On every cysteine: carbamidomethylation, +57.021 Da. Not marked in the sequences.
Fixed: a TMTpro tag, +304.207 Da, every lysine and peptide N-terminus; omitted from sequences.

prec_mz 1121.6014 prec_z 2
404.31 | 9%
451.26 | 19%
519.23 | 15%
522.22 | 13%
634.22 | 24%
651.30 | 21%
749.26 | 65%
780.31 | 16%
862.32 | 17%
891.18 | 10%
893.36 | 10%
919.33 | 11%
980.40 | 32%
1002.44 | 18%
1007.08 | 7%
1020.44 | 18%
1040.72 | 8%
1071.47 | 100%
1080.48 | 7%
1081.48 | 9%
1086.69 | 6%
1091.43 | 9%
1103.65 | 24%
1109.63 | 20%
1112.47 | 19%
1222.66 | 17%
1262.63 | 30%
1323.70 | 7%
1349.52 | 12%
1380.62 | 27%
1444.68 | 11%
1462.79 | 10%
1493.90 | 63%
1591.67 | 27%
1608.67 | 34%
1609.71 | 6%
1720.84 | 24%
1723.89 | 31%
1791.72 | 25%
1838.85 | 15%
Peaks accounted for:
mz,ion
451.26,y1 +K
522.22,y2 +A
651.30,y3 +E
780.31,y4 +E
893.36,y5 +L
980.40,y6 +S
1109.63,y7 +E
1222.66,y8 +I
1323.70,y9 +T
1380.62,y10 +G
1493.90,y11 +L
1608.67,y12 +D
1723.89,y13 +D
1838.85,y14 +D
404.31,b1 +V
519.23,b2 +D
634.22,b3 +D
749.26,b4 +D
862.32,b5 +L
919.33,b6 +G
1020.44,b7 +T
1262.63,b9 +IE
1349.52,b10 +S
1462.79,b11 +L
1591.67,b12 +E
1720.84,b13 +E
1791.72,b14 +A
1091.43,y7-H2O
1002.44,b7-H2O
1444.68,b11-H2O
1112.47,prec-H2O²⁺
1609.71,y12 M+1
Best hit: VDDDLGTIESLEEAK (confidence 0.99)
PTMs: only the fixed ones | Monoisotopic mass: 2241.1873 Da | Matched intensity: 80% | Bond coverage: 14 of 14 | From protein: Myosin-10 (MYH10, P35580) | Position in protein: 1380-1394 | Order taken from the database: none

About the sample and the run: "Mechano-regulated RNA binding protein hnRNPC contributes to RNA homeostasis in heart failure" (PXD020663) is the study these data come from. The sample is from Homo sapiens. The enzyme used for digestion was trypsin. MS2 spectra: CID, acquired on Orbitrap Fusion Lumos. Low-resolution MS/MS; allow 0.5 m/z on fragment masses.